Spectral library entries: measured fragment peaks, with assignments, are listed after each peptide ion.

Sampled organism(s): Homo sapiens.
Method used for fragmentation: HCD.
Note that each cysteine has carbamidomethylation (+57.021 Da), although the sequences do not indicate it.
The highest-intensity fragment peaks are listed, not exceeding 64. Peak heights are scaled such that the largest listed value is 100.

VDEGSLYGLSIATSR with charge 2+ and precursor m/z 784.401
110.072/16.0;
120.081/14.5;
129.102/13.5;
130.087/7.0;
133.043/9.6;
147.113/14.3;
159.112/9.4;
175.119/10.9 <y1>;
187.108/17.4 <a2>;
201.123/12.0 <int(SL)>;
211.144/8.2;
215.103/19.8 <b2>;
230.150/8.0;
239.114/12.6;
245.077/9.8 <int(DE)>;
246.125/9.8;
249.098/8.7;
258.143/11.5 <int(GSL)>;
262.085/17.4;
267.109/32.3;
274.124/9.8;
302.099/11.3 <int(DEG)>;
309.156/8.6;
327.165/6.9;
344.146/7.0 <b3>;
363.196/8.3 <y3>;
369.176/7.1;
371.118/11.0;
375.168/8.5;
389.131/6.9 <int(DEGS)>;
418.175/7.5;
434.236/20.0 <y4>;
440.249/7.9;
484.204/9.2;
503.263/11.8;
531.257/7.6;
547.326/8.4 <y5>;
576.312/7.3;
583.273/7.1 <b6-18>;
601.282/7.0 <b6>;
634.352/38.5 <y6>;
650.321/12.6;
742.875/10.7;
747.444/14.9 <y7>;
765.367/7.0;
799.413/14.7;
801.438/8.4;
804.457/100.0 <y8>;
842.928/19.3;
872.466/8.8;
967.521/96.8 <y9>;
969.516/7.2;
1019.536/6.9;
1068.979/12.2;
1069.480/21.8;
1080.609/30.2 <y10>;
1156.600/6.8;
1167.641/12.1 <y11>;
1168.606/7.1;
1224.655/22.3 <y12>;
1301.498/8.0;
1353.693/8.0 <y13>;
1448.539/10.7;
1561.644/11.4
Match confidence: high

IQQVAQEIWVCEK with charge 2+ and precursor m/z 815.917
120.081/18.5;
129.103/22.2 <y1-18>;
131.118/23.8;
136.076/16.3;
143.118/9.6;
147.113/17.4 <y1>;
159.092/13.2 <W immonium>;
175.119/18.1;
200.139/21.9 <int(QV-28)>;
201.124/10.2;
225.123/20.2 <b2-17>;
228.134/10.4 <int(QV)>;
240.097/9.1;
242.077/5.8;
242.150/96.8 <b2>;
257.125/15.2 <int(QQ)>;
260.197/10.7;
276.155/10.4 <y2>;
329.145/14.0 <int(AQE)>;
333.088/11.1;
339.166/24.4;
353.182/11.2 <b3-17>;
370.209/66.7 <b3>;
410.203/9.4;
436.186/72.4 <y3>;
442.231/9.8 <int(AQEI)>;
448.278/10.3;
452.248/11.2 <b4-17>;
469.277/11.3 <b4>;
535.254/45.1 <y4>;
539.243/9.7;
565.334/17.2;
568.218/14.7;
627.286/16.1;
628.303/12.3;
686.338/14.6 <y11-18(2+)>;
686.837/14.9 <y11-17(2+)>;
700.377/17.6;
700.888/8.4;
721.331/73.7 <y5>;
727.379/10.2;
740.369/11.9;
750.370/16.8 <y12-18(2+)>;
797.406/11.3 <b7>;
806.403/11.3;
834.417/42.2 <y6>;
839.435/20.1;
856.525/15.3;
871.466/6.1;
938.501/16.2;
950.462/13.1;
963.461/44.2 <y7>;
1032.589/12.7;
1063.543/11.8;
1074.490/18.0 <y8-17>;
1091.515/34.1 <y8>;
1125.591/10.7;
1162.557/100.0 <y9>;
1225.633/11.3;
1226.635/13.0;
1261.621/50.3 <y10>;
1371.608/11.8;
1372.652/26.2 <y11-17>;
1389.691/47.8 <y11>
Match confidence: high